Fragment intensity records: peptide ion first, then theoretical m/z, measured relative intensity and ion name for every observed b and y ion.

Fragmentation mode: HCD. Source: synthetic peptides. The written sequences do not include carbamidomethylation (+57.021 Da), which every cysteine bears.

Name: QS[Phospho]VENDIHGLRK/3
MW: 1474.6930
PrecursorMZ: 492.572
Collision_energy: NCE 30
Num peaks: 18
147.113 60 y1
296.064 20 b2
303.214 20 y2
305.693 370 y5++
362.235 400 y6++
416.298 30 y3
419.748 110 y7++
473.319 440 y4
476.770 450 y8++
541.291 999 y9++
590.825 100 y10++
610.378 350 y5
665.301 20 b11++
674.324 30 y11++
723.462 40 y6
753.245 30 b6
838.489 20 y7
952.532 20 y8

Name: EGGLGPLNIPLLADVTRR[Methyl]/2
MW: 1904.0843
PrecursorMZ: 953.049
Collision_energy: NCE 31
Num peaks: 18
189.135 300 y1
244.093 20 b3
414.198 30 b5
527.822 70 y9++
545.352 400 y4
584.364 40 y10++
624.335 90 b7
641.385 30 y11++
738.378 40 b8
746.454 270 y13++
774.965 300 y14++
831.507 120 y15++
851.462 280 b9
860.017 240 y16++
888.528 999 y17++
1054.637 450 y9
1167.721 40 y10
1716.964 40 b17

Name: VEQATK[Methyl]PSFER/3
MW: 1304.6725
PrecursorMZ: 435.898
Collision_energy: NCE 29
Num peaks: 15
175.119 120 y1
229.118 200 b2
304.162 70 y2
318.161 40 y5++
357.177 30 b3
389.216 80 y6++
439.740 160 y7++
475.259 500 y8++
538.262 40 y4
539.288 999 y9++
603.809 749 y10++
635.315 460 y5
777.425 50 y6
878.473 60 y7
949.510 40 y8

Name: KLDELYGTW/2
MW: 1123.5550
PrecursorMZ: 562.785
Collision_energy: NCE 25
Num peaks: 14
205.097 999 y1
242.186 30 b2
306.145 240 y2
357.213 40 b3
363.166 100 y3
410.216 20 b7++
460.740 40 b8++
486.256 50 b4
526.230 80 y4
599.340 220 b5
639.314 20 y5
762.403 350 b6
819.425 260 b7
920.472 799 b8

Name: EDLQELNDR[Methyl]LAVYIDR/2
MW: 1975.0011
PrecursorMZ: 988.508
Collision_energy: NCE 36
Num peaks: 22
175.119 939 y1
245.077 230 b2
290.146 70 y2
358.161 90 b3
403.230 90 y3
486.219 80 b4
510.303 609 y8++
566.293 220 y4
567.817 80 y9++
615.262 60 b5
665.362 120 y5
681.380 220 y11++
736.399 240 y6
745.902 30 y12++
809.931 30 y13++
849.483 190 y7
866.473 999 y14++
923.987 120 y15++
1311.654 30 b11
1410.722 70 b12
1573.786 30 b13
1801.897 150 b15

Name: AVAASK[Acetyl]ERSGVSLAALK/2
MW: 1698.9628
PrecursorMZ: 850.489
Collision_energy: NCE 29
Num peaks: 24
147.113 829 y1
171.113 430 b2
242.150 480 b3
260.197 999 y2
331.234 649 y3
402.271 370 y4
515.355 140 y5
549.799 170 b11++
593.315 410 b12++
602.387 130 y6
649.857 310 b13++
685.375 639 b14++
699.367 90 b7
720.894 390 b15++
765.436 330 y15++
845.509 80 y9
1098.590 420 b11
1185.622 160 b12
1298.706 300 b13
1300.758 100 y12
1369.743 420 b14
1440.781 659 b15
1529.865 110 y15
1553.865 290 b16

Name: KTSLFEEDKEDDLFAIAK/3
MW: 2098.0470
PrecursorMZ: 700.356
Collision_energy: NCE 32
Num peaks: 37
147.113 510 y1
218.150 999 y2
230.150 143 b2
317.182 41 b3
331.234 285 y3
402.271 387 y4
430.266 122 b4
549.340 285 y5
575.311 184 y10++
577.334 143 b5
604.296 122 b10++
632.825 184 y11++
661.809 163 b11++
662.424 204 y6
697.346 122 y12++
706.377 143 b6
719.323 184 b12++
761.867 224 y13++
775.865 204 b13++
777.451 204 y7
835.420 591 b7
849.399 122 b14++
884.917 163 b15++
891.943 122 y15++
892.477 469 y8
935.459 612 y16++
941.459 41 b16++
950.447 245 b8
976.978 143 b17++
985.983 714 y17++
1021.520 428 y9
1078.542 82 b9
1149.615 82 y10
1264.642 82 y11
1322.611 41 b11
1393.685 61 y12
1522.727 82 y13

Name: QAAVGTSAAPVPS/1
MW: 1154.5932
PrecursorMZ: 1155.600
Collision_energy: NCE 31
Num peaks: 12
200.103 70 b2
203.103 999 y2
271.140 330 b3
370.208 230 b4
399.224 280 y4
470.261 210 y5
528.278 130 b6
615.310 130 b7
686.347 260 b8
757.384 400 b9
854.437 90 b10
953.505 110 b11

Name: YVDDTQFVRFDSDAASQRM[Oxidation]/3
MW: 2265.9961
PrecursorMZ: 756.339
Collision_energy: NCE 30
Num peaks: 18
166.053 10 y1
263.139 240 b2
378.166 50 b3
450.213 20 y3
493.193 20 b4
537.245 70 y4
594.241 10 b5
608.282 60 y5
650.291 80 y11++
679.319 100 y6
699.825 80 y12++
773.359 130 y13++
837.389 140 y14++
881.378 80 y8
887.912 200 y15++
945.426 160 y16++
1002.939 999 y17++
1052.474 160 y18++

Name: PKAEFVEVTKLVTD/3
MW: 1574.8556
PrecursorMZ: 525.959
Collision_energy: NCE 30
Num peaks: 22
134.045 689 y1
226.155 270 b2
235.092 889 y2
287.155 120 b5++
297.192 70 b3
336.689 170 b6++
388.232 80 y7++
401.211 190 b7++
426.235 120 b4
565.316 90 b10++
573.303 400 b5
575.340 290 y5
621.858 350 b11++
671.392 360 b12++
672.372 759 b6
676.388 999 y6
721.916 120 b13++
775.456 539 y7
801.414 709 b7
900.483 130 b8
904.499 400 y8
1001.530 80 b9

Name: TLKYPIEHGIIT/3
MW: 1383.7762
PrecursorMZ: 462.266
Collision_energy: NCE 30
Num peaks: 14
120.066 769 y1
215.139 170 b2
233.150 50 y2
343.234 60 b3
491.771 180 b8++
506.297 210 b4
520.282 999 b9++
576.824 280 b10++
603.350 20 b5
633.366 30 b11++
716.434 10 b6
845.477 40 b7
1039.557 20 b9
1152.641 20 b10

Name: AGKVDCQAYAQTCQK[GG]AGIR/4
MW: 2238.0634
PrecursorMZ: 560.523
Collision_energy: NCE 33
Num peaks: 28
129.066 120 b2
175.119 460 y1
257.161 120 b3
288.203 60 y2
316.147 190 b6++
345.224 719 y3
356.229 210 b4
380.176 280 b7++
415.695 150 b8++
416.262 849 y4
471.256 370 b5
473.748 160 y7++
524.272 330 y8++
588.301 190 y9++
623.820 539 y10++
631.287 390 b6
632.289 170 b16+++
658.399 539 y5
704.342 60 y17+++
705.351 410 y11++
740.870 140 y12++
759.345 440 b7
786.458 430 y6
830.383 410 b8
946.489 679 y7
1047.536 999 y8
1175.595 170 y9
1246.632 80 y10